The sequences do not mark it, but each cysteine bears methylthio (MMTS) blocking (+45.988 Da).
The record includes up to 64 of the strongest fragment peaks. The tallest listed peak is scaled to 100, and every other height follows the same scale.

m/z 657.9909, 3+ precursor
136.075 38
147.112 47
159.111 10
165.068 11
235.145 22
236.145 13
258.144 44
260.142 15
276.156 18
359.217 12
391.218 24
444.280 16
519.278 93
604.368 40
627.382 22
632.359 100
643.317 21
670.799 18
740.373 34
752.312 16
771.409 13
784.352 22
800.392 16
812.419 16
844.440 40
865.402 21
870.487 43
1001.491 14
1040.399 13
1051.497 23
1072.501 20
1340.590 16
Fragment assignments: 147.11 is y1, 276.16 is y2, 784.35 is y6, 1340.59 is y11, 670.80 is y11++, 519.28 is b4, 260.14 is b4++, 632.36 is b5, 844.44 is b7, 258.14 is y2-H2O, 604.37 is a5, 136.08 is imm Y
Rank 1: RPQHLPDSEKMDYVEK (90%)
Calculated mass: 1970.9520 Da
Error: -0.6 ppm
Matched intensity: 56%
Bonds covered: 6 of 15
Source protein: Protein SNQ2 (SNQ2, P32568)
Protein's organism: Saccharomyces cerevisiae
Precursor neutral mass: 1970.951 Da
Residues whose order the peaks leave open: R1-H4, P6-D7, S8-K10, M11-V14

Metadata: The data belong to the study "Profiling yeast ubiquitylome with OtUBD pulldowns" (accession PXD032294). This sample is of Saccharomyces cerevisiae origin. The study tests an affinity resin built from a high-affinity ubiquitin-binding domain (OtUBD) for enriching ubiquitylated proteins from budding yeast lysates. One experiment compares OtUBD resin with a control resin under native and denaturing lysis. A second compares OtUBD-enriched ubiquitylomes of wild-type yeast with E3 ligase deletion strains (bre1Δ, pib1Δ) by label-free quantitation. Experimental condition: material: whole cell lysate, affinity pulldown eluate; medium: YPD; time: mid-exponential phase. Digestion: trypsin. MS used: Q Exactive.